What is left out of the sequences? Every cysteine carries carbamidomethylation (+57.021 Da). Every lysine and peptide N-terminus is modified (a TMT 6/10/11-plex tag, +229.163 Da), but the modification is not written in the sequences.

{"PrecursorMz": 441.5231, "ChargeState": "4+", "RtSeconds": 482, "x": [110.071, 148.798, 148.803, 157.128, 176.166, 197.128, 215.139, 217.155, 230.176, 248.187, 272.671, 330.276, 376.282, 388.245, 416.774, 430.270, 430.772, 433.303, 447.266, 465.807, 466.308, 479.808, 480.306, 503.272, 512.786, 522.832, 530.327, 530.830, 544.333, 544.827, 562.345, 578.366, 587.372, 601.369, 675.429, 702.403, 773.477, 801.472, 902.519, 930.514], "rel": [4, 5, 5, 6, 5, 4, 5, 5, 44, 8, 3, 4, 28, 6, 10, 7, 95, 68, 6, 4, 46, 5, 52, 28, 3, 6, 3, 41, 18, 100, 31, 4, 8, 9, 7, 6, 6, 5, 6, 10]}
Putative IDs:
- TGDKVELEGK: very strong, 99%
PTMs: only the fixed ones
Calculated mass: 1762.0445 Da
Species: Escherichia coli
Stretches of unproven order: T1-G2
Fragment annotation: y1 at 376.282, y2 at 433.303, y2++ at 217.155, y3 at 562.345, y4 at 675.429, b2 at 388.245, b3 at 503.272, b4++ at 430.772, b5++ at 480.306, b6++ at 544.827, b7++ at 601.369, y3-H2O at 544.333, y3-H2O++ at 272.671

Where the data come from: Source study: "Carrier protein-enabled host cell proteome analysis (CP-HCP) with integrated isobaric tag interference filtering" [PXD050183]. Biological source: Escherichia coli. Recorded for this sample: strain: DH5-alpha; material: cell lysate digest; medium: LB broth. Protease used: trypsin. Instrument = Orbitrap Fusion; fragmentation = HCD.